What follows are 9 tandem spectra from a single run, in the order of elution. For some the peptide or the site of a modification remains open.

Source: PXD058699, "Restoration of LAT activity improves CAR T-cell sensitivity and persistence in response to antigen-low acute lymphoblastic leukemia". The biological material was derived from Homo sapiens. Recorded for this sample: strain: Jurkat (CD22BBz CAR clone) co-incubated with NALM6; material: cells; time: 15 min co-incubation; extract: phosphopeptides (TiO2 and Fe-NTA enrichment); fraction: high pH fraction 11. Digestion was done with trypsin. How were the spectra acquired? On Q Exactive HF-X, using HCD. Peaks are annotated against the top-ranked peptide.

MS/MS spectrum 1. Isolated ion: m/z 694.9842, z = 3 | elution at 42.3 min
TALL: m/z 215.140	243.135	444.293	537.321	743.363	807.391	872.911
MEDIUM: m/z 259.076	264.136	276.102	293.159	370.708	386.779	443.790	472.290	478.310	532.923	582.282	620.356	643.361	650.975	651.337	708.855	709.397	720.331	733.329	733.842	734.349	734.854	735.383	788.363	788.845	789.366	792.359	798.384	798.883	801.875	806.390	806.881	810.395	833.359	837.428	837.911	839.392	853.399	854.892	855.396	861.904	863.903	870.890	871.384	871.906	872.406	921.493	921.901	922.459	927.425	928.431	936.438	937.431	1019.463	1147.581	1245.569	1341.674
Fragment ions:
b7-H3PO4^2 370.708
y5 537.321
y6-H3PO4 620.356
b6-H3PO4 643.361
y13^2 720.331
y7-H3PO4 735.383
y7 833.359
y9-H3PO4 921.493
y17-H3PO4^2 936.438
y9 1019.463
y11-H3PO4 1147.581
y11 1245.569
y13-H3PO4 1341.674
Plausible peptides:
- IAC[Carbamidomethyl]K[Label:2H(4)]S[Phospho]PPPESVDT[Phospho]PTSTK[Label:2H(4)] (good)
Mass error: +3.6 ppm | Protein's organism: Homo sapiens

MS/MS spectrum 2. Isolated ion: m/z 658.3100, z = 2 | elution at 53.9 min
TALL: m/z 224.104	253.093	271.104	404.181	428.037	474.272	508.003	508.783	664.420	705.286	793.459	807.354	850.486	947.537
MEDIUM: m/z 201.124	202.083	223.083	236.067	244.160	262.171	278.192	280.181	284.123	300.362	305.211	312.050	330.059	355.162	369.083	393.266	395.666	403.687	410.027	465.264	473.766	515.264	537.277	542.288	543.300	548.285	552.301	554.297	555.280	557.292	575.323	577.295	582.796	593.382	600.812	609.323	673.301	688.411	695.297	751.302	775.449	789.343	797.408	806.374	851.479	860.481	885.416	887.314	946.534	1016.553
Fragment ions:
b2 202.083
y2-H2O 262.171
b3-H3PO4 271.104
y2 280.181
PGE internal 284.123
PGEA internal 355.162
b3 369.083
y3 393.266
y9-H2O^2 465.264
y9^2 474.272
y10-H3PO4^2 508.783
y11-H3PO4^2 552.301
PGEASL internal 555.280
y5 593.382
prec-H3PO4^2 609.323
y6 664.420
y7-H2O 775.449
y7 793.459
y8 850.486
y9 947.537
y10-H3PO4 1016.553
Plausible peptides:
- NSS[Phospho]PGEASLLEK[Label:2H(4)] (firm)
Mass error: +3.7 ppm | Protein's organism: Homo sapiens

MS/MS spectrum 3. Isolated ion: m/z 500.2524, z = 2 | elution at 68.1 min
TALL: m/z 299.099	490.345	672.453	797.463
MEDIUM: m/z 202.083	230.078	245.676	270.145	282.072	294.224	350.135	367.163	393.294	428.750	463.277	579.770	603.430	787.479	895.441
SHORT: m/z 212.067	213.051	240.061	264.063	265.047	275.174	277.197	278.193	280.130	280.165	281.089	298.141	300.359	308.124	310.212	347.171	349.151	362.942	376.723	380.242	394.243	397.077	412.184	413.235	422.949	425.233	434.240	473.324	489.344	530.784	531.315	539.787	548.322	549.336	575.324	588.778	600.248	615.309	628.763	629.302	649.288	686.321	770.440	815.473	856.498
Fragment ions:
a2 202.083
b2-H2O 212.067
b2-NH3 213.051
b2 230.078
y4^2 245.676
y2-NH3 277.197
S[Phospho]L internal 281.089
y2 294.224
b3-H3PO4 299.099
LPV internal 310.212
y3 393.294
y7-H3PO4^2 394.243
b3 397.077
b4-H3PO4 412.184
y4-NH3 473.324
y4 490.345
y5 603.430
y6-H3PO4 672.453
y7-H3PO4 787.479
Plausible peptides:
- NDS[Phospho]LPVLR[Label:13C(6)] (firm)
Mass error: +0.9 ppm | Protein's organism: Homo sapiens

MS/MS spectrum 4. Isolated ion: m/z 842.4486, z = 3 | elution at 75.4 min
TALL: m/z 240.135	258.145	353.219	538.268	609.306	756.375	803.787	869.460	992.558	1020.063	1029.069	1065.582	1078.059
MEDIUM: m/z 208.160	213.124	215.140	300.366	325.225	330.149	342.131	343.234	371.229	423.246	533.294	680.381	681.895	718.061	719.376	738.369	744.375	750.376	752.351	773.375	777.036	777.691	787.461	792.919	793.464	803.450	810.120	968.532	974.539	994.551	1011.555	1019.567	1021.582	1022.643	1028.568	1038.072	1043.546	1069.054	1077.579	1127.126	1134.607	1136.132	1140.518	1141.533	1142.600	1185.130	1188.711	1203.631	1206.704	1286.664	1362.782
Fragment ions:
TI internal 215.140
b3-H2O 240.135
b3 258.145
a4 343.234
b4-H2O 353.219
b4 371.229
PYR[Label:13C(6)] internal 423.246
y10^2 533.294
y5 538.268
y6 609.306
b13-H3PO4^2 681.895
y7-H2O 738.369
y14^2 752.351
y7 756.375
b7 793.464
y8 869.460
y9 968.532
b18^2 994.551
b9 1022.643
y19-H3PO4^2 1029.069
y10 1065.582
y19-H2O^2 1069.054
y19^2 1078.059
y20^2 1134.607
y21-H3PO4^2 1136.132
y21^2 1185.130
b11-H2O 1188.711
b13-H3PO4 1362.782
Plausible peptides:
- GVTIPYR[Label:13C(6)]PK[Label:2H(4)]PSSS[Phospho]PVIFAGGQDR[Label:13C(6)] (tentative)
- GVTIPYR[Label:13C(6)]PK[Label:2H(4)]PS[Phospho]SSPVIFAGGQDR[Label:13C(6)] (speculative)
- GVTIPYR[Label:13C(6)]PK[Label:2H(4)]PSS[Phospho]SPVIFAGGQDR[Label:13C(6)] (speculative)
The doubt is over which residue is modified.
Protein's organism: Homo sapiens

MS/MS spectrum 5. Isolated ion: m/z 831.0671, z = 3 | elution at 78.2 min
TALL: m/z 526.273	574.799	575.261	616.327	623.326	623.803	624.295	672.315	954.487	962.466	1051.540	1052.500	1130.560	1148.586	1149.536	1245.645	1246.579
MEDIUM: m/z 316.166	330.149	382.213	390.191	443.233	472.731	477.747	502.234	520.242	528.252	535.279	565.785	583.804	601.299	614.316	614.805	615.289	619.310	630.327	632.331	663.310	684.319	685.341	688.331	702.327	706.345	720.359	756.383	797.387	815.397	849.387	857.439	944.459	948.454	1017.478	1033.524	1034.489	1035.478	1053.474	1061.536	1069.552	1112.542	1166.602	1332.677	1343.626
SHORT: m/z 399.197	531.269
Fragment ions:
PMT internal 330.149
y3 382.213
b4 443.233
y9-H3PO4^2 477.747
PTSSF internal 520.242
y10-H3PO4^2 526.273
PMTPT internal 528.252
y11-H3PO4^2 574.799
y10^2 575.261
y5 616.327
PTSSFV internal 619.310
b6-H2O 623.326
y12-H2O^2 663.310
y12^2 672.315
y6-H3PO4 685.341
y7-H3PO4 756.383
b8-H2O 797.387
b8 815.397
y8-H3PO4 857.439
b9-H2O 944.459
y9-H3PO4 954.487
b9 962.466
y10-H3PO4 1051.540
b10 1061.536
b11-H2O 1130.560
y12-H3PO4 1245.645
y11 1246.579
y13-H3PO4 1332.677
y12 1343.626
Plausible peptides:
- IPMTPTSSFVSPPPPTAS[Phospho]PHSNR[Label:13C(6)] (good)
Mass error: +3.4 ppm | Protein's organism: Homo sapiens

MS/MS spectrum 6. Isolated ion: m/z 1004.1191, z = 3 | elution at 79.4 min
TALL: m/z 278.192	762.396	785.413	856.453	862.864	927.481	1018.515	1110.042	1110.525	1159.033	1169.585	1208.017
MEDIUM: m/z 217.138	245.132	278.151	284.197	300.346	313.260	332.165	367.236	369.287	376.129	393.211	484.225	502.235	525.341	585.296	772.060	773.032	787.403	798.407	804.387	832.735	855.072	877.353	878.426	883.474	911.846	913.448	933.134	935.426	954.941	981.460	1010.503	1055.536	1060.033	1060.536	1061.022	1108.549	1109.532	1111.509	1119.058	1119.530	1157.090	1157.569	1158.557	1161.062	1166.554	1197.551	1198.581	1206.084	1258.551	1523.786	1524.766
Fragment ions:
a2 217.138
b2 245.132
b3 332.165
T[Phospho]PP internal 376.129
y6^2 393.211
b5-H3PO4 502.235
y10^2 585.296
y14^2 762.396
y6 785.413
y7 856.453
b8-H3PO4 877.353
y17^2 913.448
y8 927.481
y19^2 1018.515
y9 1055.536
y20-H3PO4^2 1060.033
y20-H3PO4^2 iso1 1060.536
y21-H3PO4^2 1108.549
y22-H3PO4^2 1157.090
y10 1169.585
y22-NH3^2 1197.551
y22^2 1206.084
y14 1523.786
Plausible peptides:
- MLSST[Phospho]PPT[Phospho]PIAC[Carbamidomethyl]APSAVNQAAPHQQNR[Label:13C(6)] (tentative)
- MLSS[Phospho]TPPT[Phospho]PIAC[Carbamidomethyl]APSAVNQAAPHQQNR[Label:13C(6)] (speculative)
- MLS[Phospho]STPPT[Phospho]PIAC[Carbamidomethyl]APSAVNQAAPHQQNR[Label:13C(6)] (speculative)
The doubt is over which residue is modified.
Protein's organism: Homo sapiens

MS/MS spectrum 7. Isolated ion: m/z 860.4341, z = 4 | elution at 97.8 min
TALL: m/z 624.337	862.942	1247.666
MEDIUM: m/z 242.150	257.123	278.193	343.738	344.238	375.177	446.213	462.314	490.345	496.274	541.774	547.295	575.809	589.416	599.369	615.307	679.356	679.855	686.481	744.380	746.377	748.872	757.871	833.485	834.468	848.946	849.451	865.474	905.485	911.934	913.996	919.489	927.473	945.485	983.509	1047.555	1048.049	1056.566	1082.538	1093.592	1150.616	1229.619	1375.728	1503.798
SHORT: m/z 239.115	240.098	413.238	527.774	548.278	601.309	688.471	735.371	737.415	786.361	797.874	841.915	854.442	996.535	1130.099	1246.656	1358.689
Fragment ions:
IQ internal 242.150
QQ internal 257.123
b4-H3PO4 375.177
b5-H3PO4 446.213
y4 462.314
b11-H3PO4^2 541.774
y9^2 547.295
y10^2 575.809
y5 599.369
b12-H3PO4^2 615.307
y11^2 624.337
y12-H2O^2 679.356
y12-NH3^2 679.855
b15-H3PO4^2 757.871
y7 833.485
b17-H3PO4^2 862.942
y15^2 865.474
y16-NH3^2 905.485
b17^2 911.934
y16^2 913.996
b18-H3PO4^2 919.489
b10-H3PO4 945.485
b19-H3PO4^2 983.509
y8 996.535
b20-H3PO4^2 1047.555
y19-NH3^2 1048.049
y19^2 1056.566
b11-H3PO4 1082.538
y9 1093.592
y20^2 1130.099
y10 1150.616
b12-H3PO4 1229.619
y22-NH3^2 1246.656
y11 1247.666
y12-NH3 1358.689
y12 1375.728
y13 1503.798
Plausible peptides:
- AS[Phospho]PHATPSTLHFPTSPIIQQPGPYFSHPAIR[Label:13C(6)] (good)
- ASPHAT[Phospho]PSTLHFPTSPIIQQPGPYFSHPAIR[Label:13C(6)] (speculative)
The doubt is over which residue is modified.
Mass error: +1.6 ppm | Protein's organism: Homo sapiens

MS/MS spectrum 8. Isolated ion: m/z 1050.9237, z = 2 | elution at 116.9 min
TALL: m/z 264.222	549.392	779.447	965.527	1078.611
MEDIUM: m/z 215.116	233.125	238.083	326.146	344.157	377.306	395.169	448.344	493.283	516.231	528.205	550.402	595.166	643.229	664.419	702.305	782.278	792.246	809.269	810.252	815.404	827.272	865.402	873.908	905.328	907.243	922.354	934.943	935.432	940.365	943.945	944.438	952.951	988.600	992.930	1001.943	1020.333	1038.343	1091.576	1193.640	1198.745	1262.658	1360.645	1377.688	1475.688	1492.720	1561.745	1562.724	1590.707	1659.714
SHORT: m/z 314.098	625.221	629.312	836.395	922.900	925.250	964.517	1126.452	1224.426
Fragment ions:
y2 264.222
b4-H2O 326.146
b4 344.157
y3 377.306
y4 448.344
b6-H3PO4 528.205
y5 549.392
b7-H3PO4 643.229
y6 664.419
y7 779.447
y16-H3PO4^2 922.900
y8 965.527
prec-H3PO4^2 1001.943
b10-H3PO4 1038.343
y9 1078.611
y10 1193.640
b11-H3PO4 1224.426
y11-H3PO4 1262.658
y11 1360.645
y12-H3PO4 1377.688
y13-H3PO4 1492.720
y14-H3PO4 1659.714
Plausible peptides:
- GTGQS[Phospho]DDS[Phospho]DIWDDTALIK[Label:2H(4)] (good)
Mass error: +2.5 ppm | Protein's organism: Homo sapiens

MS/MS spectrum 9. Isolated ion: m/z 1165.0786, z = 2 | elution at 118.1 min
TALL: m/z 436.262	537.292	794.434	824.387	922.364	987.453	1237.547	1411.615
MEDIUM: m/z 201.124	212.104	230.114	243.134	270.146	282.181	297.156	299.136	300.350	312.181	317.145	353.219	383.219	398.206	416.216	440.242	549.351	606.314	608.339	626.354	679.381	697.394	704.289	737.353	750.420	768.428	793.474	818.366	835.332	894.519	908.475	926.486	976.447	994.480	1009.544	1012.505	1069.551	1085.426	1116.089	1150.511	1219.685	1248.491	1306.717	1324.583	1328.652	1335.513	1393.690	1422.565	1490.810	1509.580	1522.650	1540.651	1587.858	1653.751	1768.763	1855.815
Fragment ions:
b3-H3PO4 270.146
LPA internal 282.181
y4 436.262
y5 549.351
y6-NH3 679.381
y7 793.474
y15^2 794.434
y8 894.519
y9 1009.544
b11-H3PO4 1012.505
prec-H3PO4^2 1116.089
y11 1219.685
y12 1306.717
y14 1490.810
y15 1587.858
Plausible peptides:
- S[Phospho]SLSSLSPPSSPLDTPFLPASR[Label:13C(6)] (speculative)
- SSLSSLS[Phospho]PPSSPLDTPFLPASR[Label:13C(6)] (speculative)
- SSLS[Phospho]SLSPPSSPLDTPFLPASR[Label:13C(6)] (speculative)
- SSLSS[Phospho]LSPPSSPLDTPFLPASR[Label:13C(6)] (speculative)
The doubt is over which residue is modified.
Protein's organism: Homo sapiens